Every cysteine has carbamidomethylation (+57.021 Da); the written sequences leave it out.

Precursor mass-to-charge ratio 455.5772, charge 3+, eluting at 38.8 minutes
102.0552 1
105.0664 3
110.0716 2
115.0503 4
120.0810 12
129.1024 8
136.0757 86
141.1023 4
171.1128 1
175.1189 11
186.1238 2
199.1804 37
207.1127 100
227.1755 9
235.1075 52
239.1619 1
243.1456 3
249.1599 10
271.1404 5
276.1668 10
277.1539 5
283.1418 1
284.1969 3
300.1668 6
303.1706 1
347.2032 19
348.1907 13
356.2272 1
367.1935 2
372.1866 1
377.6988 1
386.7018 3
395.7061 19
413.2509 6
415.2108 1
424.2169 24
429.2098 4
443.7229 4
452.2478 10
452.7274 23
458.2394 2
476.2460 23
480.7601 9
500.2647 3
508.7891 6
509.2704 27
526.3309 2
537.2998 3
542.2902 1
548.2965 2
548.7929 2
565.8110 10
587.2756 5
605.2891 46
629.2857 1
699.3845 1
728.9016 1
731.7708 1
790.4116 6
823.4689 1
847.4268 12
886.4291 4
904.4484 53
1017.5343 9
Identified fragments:
- y1 +R, 175.1189
- y2 +T, 276.1668
- y3 +A, 347.2032
- y4 +E, 476.2460
- y5 +E, 605.2891
- y6 +K(gg), 847.4268
- y6 2+, 424.2169
- y7 +G, 904.4484
- y7 2+, 452.7274
- y8 +L, 1017.5343
- y8 2+, 509.2704
- y9 2+ +L, 565.8110
- b2 +AY, 235.1075
- b3 +L, 348.1907
- y4-H2O, 458.2394
- y5-H2O, 587.2756
- y6-H2O 2+, 415.2108
- y7-H2O, 886.4291
- y7-H2O 2+, 443.7229
- y8-H2O 2+, 500.2647
- a2, 207.1127
- internal-LG, 171.1128
- internal-LL-CO, 199.1804
- internal-LL, 227.1755
- internal-YL-CO, 249.1599
- internal-YL, 277.1539
- internal-LLG, 284.1969
- internal-GK(gg), 300.1668
- internal-K(gg)E, 372.1866
- internal-LGK(gg), 413.2509
- internal-GK(gg)E, 429.2098
- internal-LLGK(gg), 526.3309
- internal-LGK(gg)E, 542.2902
- imm E, 102.0552
- imm Y, 136.0757
Proposed peptide: AYLLGK(gg)EEATR
ID confidence: very high
Runners-up: nothing close
Molecular formula: C59H97N17O20
Mass error: +0.1 ppm
Intensity explained: 84%
Backbone bonds with an ion: 9 of 10
Organism: Mus musculus
Observed mass: 1363.710 Da

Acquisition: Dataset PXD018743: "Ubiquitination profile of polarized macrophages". The origin of the sample is Mus musculus. Urea lysis, DTT reduction, iodoacetamide alkylation, trypsin digestion, C18 desalting, K-ε-GG antibody enrichment (PTMScan); nanoLC on 30 cm C18 column, Q Exactive Plus data-dependent top 10, positive mode. Sample conditions: material: macrophages; treatment: interleukin-4; extract: K-ε-GG ubiquitin remnant peptide enrichment. The proteins underwent trypsin digestion. Fragmentation was carried out by HCD.